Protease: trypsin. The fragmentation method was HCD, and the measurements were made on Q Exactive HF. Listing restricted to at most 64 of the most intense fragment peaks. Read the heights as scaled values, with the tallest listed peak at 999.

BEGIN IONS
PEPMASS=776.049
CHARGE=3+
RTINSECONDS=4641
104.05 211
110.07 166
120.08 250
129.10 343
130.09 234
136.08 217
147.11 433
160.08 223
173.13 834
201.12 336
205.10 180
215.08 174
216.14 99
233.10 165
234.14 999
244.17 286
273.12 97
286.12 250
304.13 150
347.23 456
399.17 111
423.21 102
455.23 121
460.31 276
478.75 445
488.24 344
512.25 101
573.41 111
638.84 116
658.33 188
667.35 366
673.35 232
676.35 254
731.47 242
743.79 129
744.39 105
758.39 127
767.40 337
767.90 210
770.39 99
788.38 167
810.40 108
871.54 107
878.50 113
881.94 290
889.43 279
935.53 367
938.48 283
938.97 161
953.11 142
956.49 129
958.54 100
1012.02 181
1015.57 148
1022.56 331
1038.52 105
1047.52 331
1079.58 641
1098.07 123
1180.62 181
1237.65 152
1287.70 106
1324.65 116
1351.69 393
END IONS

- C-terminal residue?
  That is lysine (K).

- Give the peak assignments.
  y1 147.11, y4 488.24, y6 673.35, y7 788.38, y8 889.43, y16++ 881.94, y17++ 938.48, y18++ 1012.02, y19++ 1047.52, y20++ 1098.07, b2 233.10, b3 304.13, b12 1324.65, y1-H2O 129.10, y1-NH3 130.09, y19-H2O++ 1038.52, b2-H2O 215.08, b3-H2O 286.12, a2 205.10, p-NH3+++ 770.39, imm M 104.05, imm F 120.08

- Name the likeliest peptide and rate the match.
  MTAFIVERDFGGITN[+0.9840]GKPEDK
Certainty: 99%

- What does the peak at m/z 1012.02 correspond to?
  Assignment for m/z 1012.02: y18++, i.e. the last 18 residues (FIVERDFGGITNGKPEDK), charge 2+.

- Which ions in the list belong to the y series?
  y1, y4, y6, y7, y8, y16, y17, y18, y19 and y20.

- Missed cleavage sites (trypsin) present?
  n = 1; after R8.